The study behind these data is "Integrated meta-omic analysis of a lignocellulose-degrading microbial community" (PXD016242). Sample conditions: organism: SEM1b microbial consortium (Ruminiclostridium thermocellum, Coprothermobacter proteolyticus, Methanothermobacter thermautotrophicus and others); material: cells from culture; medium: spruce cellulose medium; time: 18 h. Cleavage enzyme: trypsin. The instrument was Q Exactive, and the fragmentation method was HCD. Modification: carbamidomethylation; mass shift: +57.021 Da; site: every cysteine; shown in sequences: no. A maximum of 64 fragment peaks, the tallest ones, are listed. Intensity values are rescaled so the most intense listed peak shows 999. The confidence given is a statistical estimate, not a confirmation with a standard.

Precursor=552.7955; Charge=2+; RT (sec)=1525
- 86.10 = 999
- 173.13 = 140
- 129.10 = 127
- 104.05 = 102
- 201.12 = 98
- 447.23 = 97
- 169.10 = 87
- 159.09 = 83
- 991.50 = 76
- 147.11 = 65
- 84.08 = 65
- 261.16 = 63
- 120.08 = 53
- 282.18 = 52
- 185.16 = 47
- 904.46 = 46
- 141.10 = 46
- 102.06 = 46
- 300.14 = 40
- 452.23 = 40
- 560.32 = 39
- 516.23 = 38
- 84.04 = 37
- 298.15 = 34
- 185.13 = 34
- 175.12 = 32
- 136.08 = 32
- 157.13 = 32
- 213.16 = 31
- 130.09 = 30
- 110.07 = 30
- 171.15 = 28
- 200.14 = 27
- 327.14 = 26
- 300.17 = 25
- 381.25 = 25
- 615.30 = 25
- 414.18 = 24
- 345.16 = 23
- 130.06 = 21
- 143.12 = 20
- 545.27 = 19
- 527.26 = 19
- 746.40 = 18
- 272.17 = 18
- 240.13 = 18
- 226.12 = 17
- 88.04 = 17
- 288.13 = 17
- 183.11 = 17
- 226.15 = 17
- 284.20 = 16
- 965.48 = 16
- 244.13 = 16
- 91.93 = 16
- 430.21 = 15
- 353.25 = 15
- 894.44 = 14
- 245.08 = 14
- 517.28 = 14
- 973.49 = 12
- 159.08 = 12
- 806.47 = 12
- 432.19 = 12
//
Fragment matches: 86.10 imm. L/I | 173.13 a2 | 129.10 y1-H2O | 201.12 b2 | 447.23 y3 | 159.09 imm. W | 991.50 y8 | 147.11 y1 | 84.08 imm. K-NH3 | 261.16 y2 | 904.46 y7 | 560.32 y4 | 130.09 y1-NH3 | 327.14 int(GTW-H2O) | 300.17 int(WL) | 345.16 int(GTW) | 545.27 b5 | 527.26 b5-H2O | 746.40 y5 | 272.17 int(WL-CO) | 240.13 b3-H2O | 288.13 int(TW) | 183.11 b2-H2O | 244.13 y2-NH3 | 430.21 y3-NH3 | 517.28 a5 | 973.49 y8-H2O | 159.08 int(GT) | 432.19 int(SGTW)
What it could be: {"ISGTWLWNK": "99%"}
Modifications: none
Chemical formula: C53H77N13O13
Calculated mass: 1103.5764 Da
Precursor mass error: +0.1 ppm
Bond coverage: 7 of 8
Protein: Amine oxidase (Cthe_2149, A3DHC3)
Position in protein: 167-175
Protein's organism: Acetivibrio thermocellus
Neutral mass: 1103.576 Da